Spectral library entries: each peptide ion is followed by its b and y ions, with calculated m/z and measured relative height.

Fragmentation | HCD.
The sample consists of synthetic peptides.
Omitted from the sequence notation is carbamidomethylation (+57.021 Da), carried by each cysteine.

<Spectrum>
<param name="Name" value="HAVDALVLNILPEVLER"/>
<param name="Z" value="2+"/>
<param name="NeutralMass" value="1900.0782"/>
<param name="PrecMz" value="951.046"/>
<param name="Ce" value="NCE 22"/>
<peak_mz>742.409 1159.683 706.388 1195.704 855.493 1046.599 1082.620 819.472 607.320 1294.773 209.103 968.578 933.515 1407.857 1692.990 1478.894 494.236 423.199 1593.921 308.172 417.246 175.119 1484.847 1726.974 516.314 1385.779 304.162</peak_mz>
<rel>10000 7939 6470 6260 5620 5132 5073 4341 3633 2659 2529 2173 2017 1685 1556 1467 1412 1375 1353 1327 1194 737 644 488 390 202 143</rel>
<assignment>"y6" "b11" "b7" "y10" "y7" "b10" "y9" "b8" "b6" "y11" "b2" "y8" "b9" "y12" "y15" "y13" "b5" "b4" "y14" "b3" "y3" "y1" "b14" "b16" "y4" "b13" "y2"</assignment>
</Spectrum>

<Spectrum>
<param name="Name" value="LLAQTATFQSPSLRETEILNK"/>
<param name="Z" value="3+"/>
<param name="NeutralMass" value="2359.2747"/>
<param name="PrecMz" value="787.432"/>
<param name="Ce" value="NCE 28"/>
<peak_mz>1067.561 968.013 227.175 881.970 917.489 1032.042 831.446 757.912 757.920 693.883 261.156 298.213 147.113 374.240 1050.570 650.367 1299.727 1124.103 487.324 426.271 598.356</peak_mz>
<rel>10000 8628 4966 4648 4590 3306 2510 1545 1545 1425 1288 1245 884 852 770 740 674 584 452 433 409</rel>
<assignment>"y19^2" "y17^2" "b2" "y15^2" "y16^2" "y18^2" "y14^2" "y13^2" "b14^2" "y12^2" "y2" "b3" "y1" "y3" "b19^2" "y11^2" "y11" "y20^2" "y4" "b4" "b6"</assignment>
</Spectrum>

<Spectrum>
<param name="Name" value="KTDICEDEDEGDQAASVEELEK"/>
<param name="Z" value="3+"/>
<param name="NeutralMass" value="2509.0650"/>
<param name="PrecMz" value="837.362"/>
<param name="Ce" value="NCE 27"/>
<peak_mz>904.462 833.425 975.499 803.812 647.325 746.393 458.261 704.264 1106.431 768.294 1235.473 1407.522 991.404 518.282 862.361 747.334 389.239 618.292 1103.558 276.155 147.113 1292.495 1275.606 646.751 345.177 553.719 1218.585 839.331 552.283 1535.580 882.847 230.150 1606.617 1404.649 417.216 1519.676 496.205 1026.913</peak_mz>
<rel>10000 8311 5684 3164 2773 2429 2343 2003 1799 1759 1678 1497 1351 1250 1220 1100 1024 982 914 903 775 773 611 557 552 409 385 276 262 260 216 211 125 104 91 79 77 73</rel>
<assignment>"y8" "y7" "y9" "b14^2" "y5" "y6" "b4" "b12^2" "b9" "b13^2" "b10" "b12" "b8" "y4" "b7" "b6" "y3" "b5" "y10" "y2" "y1" "b11" "y12" "b11^2" "b3" "b9^2" "y11" "b15^2" "y10^2" "b13" "b16^2" "b2" "b14" "y13" "y7^2" "y14" "b8^2" "y18^2"</assignment>
</Spectrum>

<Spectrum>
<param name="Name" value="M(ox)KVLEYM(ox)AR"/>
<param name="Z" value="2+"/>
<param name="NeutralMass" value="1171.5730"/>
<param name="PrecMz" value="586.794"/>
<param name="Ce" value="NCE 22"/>
<peak_mz>798.381 375.206 897.450 276.138 685.297 556.255 617.333 488.290 513.276 393.191 175.119 246.156 1025.545 780.396 998.469 927.431</peak_mz>
<rel>10000 8042 7178 5781 3154 2769 1627 1620 536 365 322 297 258 227 210 133</rel>
<assignment>"y6" "b3" "y7" "b2" "y5" "y4" "b5" "b4" "y8^2" "y3" "y1" "y2" "y8" "b6" "b8" "b7"</assignment>
</Spectrum>